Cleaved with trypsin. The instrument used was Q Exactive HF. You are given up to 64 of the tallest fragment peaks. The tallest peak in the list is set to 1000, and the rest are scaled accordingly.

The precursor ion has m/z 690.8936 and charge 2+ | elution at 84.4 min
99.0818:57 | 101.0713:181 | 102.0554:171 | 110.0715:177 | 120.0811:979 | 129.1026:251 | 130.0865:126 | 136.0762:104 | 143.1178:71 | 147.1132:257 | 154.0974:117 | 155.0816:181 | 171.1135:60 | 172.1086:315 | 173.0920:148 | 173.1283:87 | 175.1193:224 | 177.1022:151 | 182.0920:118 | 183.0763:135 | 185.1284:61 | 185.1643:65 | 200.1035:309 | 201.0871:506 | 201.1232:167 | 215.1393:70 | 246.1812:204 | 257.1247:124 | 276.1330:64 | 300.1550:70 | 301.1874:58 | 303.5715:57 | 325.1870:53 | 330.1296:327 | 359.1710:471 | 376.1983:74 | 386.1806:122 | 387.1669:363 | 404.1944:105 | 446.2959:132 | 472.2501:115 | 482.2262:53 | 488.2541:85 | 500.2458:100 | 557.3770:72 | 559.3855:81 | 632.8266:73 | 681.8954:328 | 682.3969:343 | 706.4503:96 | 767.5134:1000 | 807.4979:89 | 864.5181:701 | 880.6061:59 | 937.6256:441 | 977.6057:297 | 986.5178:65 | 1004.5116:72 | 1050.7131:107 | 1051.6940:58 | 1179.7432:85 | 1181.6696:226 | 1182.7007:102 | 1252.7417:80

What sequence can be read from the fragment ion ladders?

The precursor is at m/z 690.8936, its charge is 2+, and its neutral mass is 1379.773 Da.

The y ladder begins at 19.018 (water plus a proton) and is read from the C-terminus:
y1 147.1132: +128.0954 = K
y2 246.1812: +99.0680 = V
y4 446.2959: +200.1147 = tentatively L/I + S, or T + V, order unknown
y5 559.3855: +113.0896 = L/I
y6 706.4503: +147.0648 = F
y7 807.4979: +101.0476 = T
y8 864.5181: +57.0202 = G
y9 977.6057: +113.0876 = L/I
y ion 1252.7417: +275.1360 = tentatively F + Q, or K + M(+15.99), order unknown
Between the last y ion and the whole peptide (MH+): 128.04 = Q

The b series goes from the N-terminus, and its starting value is a proton (1.007):
b2 200.1035: +199.0962 = tentatively A + Q, order unknown
b3 257.1247: +57.0212 = G
b4 404.1944: +147.0697 = F

From b 200.1035, y 1252.7417 and the neutral mass: 71.06 = A

What the steps support is QAGFLGTFL<200.1147>VK; they leave the rest open. Mass does not tell L from I, so L stands for either.

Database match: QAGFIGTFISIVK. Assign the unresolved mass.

- SI: calculated 200.116, observed 200.1147
Calculated mass 1379.781 Da; observed 1379.773 Da.

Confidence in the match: 90%
Peaks accounted for: a1 (101.07) | immonium F (120.08) | y1-H2O (129.10) | y1-NH3 (130.09) | internal IG-CO (143.12) | y1 (147.11) | internal IG (171.11) | a2 (172.11) | internal IS-CO (173.13) | b2-H2O (182.09) | b2-NH3 (183.08) | b2 (200.10) | internal IS (201.12) | y2 (246.18) | b3 (257.12) | internal AGF (276.13) | a4 (376.20) | b4-H2O (386.18) | b4-NH3 (387.17) | b4 (404.19) | y4 (446.30) | b5-NH3 (500.25) | y5 (559.39) | p-H2O^2 (681.90) | p-H2O^2 M+1 (682.40) | y6 (706.45) | y7 (807.50) | y8 (864.52) | y9 (977.61) | b10-H2O (1004.51) | y12 (1252.74)
Another precursor seems to contribute: AEELGLPILGVLR, 2+, precursor 690.41. Ions: y1 (175.12) | b2 (201.09) | b3 (330.13) | y5 (557.38) | y7 (767.51) | y9 (937.63) | y11 (1179.74)